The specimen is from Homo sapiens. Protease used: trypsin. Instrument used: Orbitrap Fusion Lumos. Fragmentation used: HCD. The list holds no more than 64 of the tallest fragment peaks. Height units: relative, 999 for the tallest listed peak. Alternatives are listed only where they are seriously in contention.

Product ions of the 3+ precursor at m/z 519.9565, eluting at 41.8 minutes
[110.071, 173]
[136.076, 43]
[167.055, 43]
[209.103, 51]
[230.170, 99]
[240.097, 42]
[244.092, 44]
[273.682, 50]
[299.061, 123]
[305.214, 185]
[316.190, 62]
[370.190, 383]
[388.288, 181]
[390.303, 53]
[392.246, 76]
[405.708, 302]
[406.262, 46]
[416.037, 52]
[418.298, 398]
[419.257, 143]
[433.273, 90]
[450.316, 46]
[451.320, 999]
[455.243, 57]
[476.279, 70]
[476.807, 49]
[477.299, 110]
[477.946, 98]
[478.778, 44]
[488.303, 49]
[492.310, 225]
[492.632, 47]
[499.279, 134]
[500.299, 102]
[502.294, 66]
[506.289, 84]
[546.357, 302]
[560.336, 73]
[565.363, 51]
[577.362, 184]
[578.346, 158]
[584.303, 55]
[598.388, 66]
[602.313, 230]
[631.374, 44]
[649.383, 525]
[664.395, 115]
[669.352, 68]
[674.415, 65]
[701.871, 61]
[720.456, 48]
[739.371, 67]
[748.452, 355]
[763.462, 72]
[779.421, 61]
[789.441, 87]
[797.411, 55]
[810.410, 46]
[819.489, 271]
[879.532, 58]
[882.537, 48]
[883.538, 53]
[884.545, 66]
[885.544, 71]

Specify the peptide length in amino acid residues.
9 amino acid residues.

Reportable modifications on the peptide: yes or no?
Yes, report a TMTpro tag on the N-terminus, trioxidation on C8 and a TMTpro tag on K9.

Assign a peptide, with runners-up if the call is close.
[TMTpro]-TATAVAHC[Trioxidation]K[TMTpro] (highly likely, 90%)

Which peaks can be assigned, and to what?
110.071 -> imm H, 209.103 -> AH internal, 305.214 -> whole tag, 370.190 -> y3++, 405.708 -> y4++, 406.262 -> b1+, 451.320 -> y1+, 455.243 -> y5++, 477.299 -> b2+, 478.778 -> b7++, 560.336 -> b3-H2O+, 578.346 -> b3+, 584.303 -> y2-H2O+, 602.313 -> y2+, 631.374 -> b4-H2O+, 649.383 -> b4+, 720.456 -> a5+, 739.371 -> y3+, 748.452 -> b5+, 810.410 -> y4+, 819.489 -> b6+

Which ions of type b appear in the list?
b1, b2, b3, b4, b5, b6 and b7.

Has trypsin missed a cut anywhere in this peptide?
It has none.

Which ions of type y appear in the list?
y1, y2, y3, y4 and y5.

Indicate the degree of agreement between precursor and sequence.
Calculation gives m/z 519.9565, hence an error of -0.1 ppm.